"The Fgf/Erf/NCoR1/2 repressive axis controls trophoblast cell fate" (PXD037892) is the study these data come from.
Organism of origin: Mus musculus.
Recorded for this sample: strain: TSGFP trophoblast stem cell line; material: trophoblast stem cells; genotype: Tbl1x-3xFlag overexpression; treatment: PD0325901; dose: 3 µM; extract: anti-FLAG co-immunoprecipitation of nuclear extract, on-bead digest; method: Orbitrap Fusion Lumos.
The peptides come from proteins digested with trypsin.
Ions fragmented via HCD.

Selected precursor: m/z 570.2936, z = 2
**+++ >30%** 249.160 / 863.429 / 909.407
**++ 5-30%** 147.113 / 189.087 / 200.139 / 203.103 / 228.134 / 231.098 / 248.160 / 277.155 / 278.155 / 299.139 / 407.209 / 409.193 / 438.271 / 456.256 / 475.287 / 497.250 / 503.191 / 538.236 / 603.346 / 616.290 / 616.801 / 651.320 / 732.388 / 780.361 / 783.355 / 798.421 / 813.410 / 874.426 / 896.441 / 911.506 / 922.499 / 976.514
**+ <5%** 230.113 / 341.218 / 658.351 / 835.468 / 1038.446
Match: YLMEQNITK
Match probability: 99%
Mods: none
Molecular formula: C50H82N12O16S
Theoretical neutral mass: 1138.5692 Da
Precursor error: +3.0 ppm
Matched intensity: 55%
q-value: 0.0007
Stretches of unproven order: N6-I7
Ions assigned: 147.113: y1 | 248.160: y2 | 475.287: y4 | 603.346: y5 | 732.388: y6 | 863.429: y7 | 976.514: y8 | 277.155: b2 | 249.160: a2 | 200.139: int NI-CO | 228.134: int NI | 503.191: int MEQN